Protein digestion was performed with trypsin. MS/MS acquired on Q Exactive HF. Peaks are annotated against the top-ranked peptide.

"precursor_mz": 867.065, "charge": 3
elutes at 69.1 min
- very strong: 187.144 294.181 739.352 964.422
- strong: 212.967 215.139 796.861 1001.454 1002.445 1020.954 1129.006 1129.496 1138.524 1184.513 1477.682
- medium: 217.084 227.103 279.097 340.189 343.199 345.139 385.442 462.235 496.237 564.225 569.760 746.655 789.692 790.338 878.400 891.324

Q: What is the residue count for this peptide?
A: A total of 23 residues.

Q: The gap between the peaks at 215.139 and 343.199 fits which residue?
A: The gap is 128.060, which matches glutamine (Q), residue mass 128.059.

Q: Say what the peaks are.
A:
- y2, 294.181
- y4, 496.237
- y9, 1001.454
- y10, 1138.524
- y10^2, 569.760
- y13, 1477.682
- y13^2, 739.352
- y14^2, 796.861
- y15^2, 878.400
- y17^2, 964.422
- y18^2, 1020.954
- y20^2, 1129.006
- b2, 215.139
- b3, 343.199
- y21-NH3^2, 1184.513
- a2, 187.144
- internal SE, 217.084
- internal PE, 227.103
- internal DY, 279.097
- internal PEL, 340.189
- internal QSE, 345.139

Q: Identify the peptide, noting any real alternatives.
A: TIQSELGDYDPELHGADYVSDFK
Certainty: 99%
Runners-up: none close

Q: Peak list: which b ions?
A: b2 and b3.